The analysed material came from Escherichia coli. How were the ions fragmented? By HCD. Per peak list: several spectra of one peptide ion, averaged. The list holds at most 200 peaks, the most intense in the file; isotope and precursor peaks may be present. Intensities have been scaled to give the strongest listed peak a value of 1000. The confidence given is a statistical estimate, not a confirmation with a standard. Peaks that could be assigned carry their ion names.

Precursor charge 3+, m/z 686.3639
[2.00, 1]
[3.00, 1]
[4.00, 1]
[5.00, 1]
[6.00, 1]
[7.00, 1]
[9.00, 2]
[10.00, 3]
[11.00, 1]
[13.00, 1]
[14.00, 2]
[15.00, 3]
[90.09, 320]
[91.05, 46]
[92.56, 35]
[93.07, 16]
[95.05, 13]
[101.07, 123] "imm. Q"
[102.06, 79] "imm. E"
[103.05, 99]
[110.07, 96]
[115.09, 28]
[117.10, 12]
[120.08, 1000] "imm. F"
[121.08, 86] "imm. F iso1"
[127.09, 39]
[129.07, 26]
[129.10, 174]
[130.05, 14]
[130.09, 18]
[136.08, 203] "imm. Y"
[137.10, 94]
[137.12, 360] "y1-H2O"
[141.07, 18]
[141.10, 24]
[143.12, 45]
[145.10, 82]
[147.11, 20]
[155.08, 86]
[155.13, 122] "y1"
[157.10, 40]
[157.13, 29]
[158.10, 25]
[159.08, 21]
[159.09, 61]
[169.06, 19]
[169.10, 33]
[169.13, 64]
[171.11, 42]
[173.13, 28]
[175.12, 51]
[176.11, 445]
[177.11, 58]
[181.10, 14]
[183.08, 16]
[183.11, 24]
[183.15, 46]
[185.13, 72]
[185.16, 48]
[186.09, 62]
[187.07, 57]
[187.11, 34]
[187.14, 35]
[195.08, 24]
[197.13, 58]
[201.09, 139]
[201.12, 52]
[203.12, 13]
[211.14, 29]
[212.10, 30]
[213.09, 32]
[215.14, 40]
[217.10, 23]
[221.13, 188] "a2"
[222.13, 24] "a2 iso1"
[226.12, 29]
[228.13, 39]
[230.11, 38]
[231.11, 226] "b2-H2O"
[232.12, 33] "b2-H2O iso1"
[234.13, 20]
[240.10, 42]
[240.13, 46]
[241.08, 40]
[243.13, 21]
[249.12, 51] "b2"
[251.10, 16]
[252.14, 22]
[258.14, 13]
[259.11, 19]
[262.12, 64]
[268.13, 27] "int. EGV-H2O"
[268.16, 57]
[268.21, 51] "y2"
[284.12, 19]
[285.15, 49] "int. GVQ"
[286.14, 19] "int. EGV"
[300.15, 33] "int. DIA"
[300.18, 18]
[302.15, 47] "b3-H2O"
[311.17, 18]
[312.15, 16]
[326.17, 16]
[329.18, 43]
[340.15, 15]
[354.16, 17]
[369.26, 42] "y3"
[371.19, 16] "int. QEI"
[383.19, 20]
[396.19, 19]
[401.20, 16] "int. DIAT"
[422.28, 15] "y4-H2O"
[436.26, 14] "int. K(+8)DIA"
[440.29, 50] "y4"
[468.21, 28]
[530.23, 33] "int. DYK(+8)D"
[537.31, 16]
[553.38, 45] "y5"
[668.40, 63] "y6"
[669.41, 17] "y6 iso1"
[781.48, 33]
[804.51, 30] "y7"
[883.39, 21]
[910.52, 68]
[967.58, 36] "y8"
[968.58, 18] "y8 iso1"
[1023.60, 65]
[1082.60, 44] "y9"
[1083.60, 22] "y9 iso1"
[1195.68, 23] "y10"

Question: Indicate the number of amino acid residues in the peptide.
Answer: It has 18 residues.

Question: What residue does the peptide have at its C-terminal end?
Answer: Lysine, written K.

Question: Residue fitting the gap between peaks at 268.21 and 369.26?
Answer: Peak-to-peak difference 101.05; matches threonine (T), residue mass 101.05.

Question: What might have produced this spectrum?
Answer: FTAEGVQEIDYK(+8)DIATLK(+8)
Certainty: 99%
Also possible: nothing close

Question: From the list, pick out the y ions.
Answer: y1, y2, y3, y4, y5, y6, y7, y8, y9 and y10.

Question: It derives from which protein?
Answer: Small ribosomal subunit protein bS18 (rpsR, P0A7T7), residues 13 to 30.